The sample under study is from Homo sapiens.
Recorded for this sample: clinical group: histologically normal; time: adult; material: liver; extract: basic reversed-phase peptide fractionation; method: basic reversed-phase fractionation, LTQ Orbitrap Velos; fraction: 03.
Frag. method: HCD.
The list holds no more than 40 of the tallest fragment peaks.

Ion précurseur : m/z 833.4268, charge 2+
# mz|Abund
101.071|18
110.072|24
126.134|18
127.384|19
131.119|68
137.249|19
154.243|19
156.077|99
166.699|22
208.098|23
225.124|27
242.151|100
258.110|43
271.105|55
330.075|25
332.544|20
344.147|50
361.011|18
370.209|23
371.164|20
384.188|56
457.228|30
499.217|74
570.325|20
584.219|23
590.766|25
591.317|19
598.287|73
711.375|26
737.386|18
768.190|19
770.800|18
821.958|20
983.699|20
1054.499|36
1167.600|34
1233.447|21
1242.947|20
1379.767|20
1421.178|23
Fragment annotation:
- b2, 242.151
- y1, 156.077
- y4, 499.217
- y5, 598.287
- y3, 384.188
- y2, 271.105
- int(LDD), 344.147
- int(QE), 258.110
- y9, 1054.499
- y10, 1167.600
- int(LDDL), 457.228
- b2-NH3, 225.124
- y6, 711.375
- imm(H), 110.072
- b3, 370.209
- imm(Q), 101.071
Likeliest peptide: LQQELDDLLVDLDH, probability 0.99
PTMs: none
Theoretical neutral mass: 1664.8257 Da
Precursor mass error: +8.0 ppm
Protein match: Myosin-9 (MYH9, P35579)
Location: 1418-1431
Species: Homo sapiens
Neutral mass: 1664.839 Da
Order not shown by the fragments: L1-Q2, D6-L8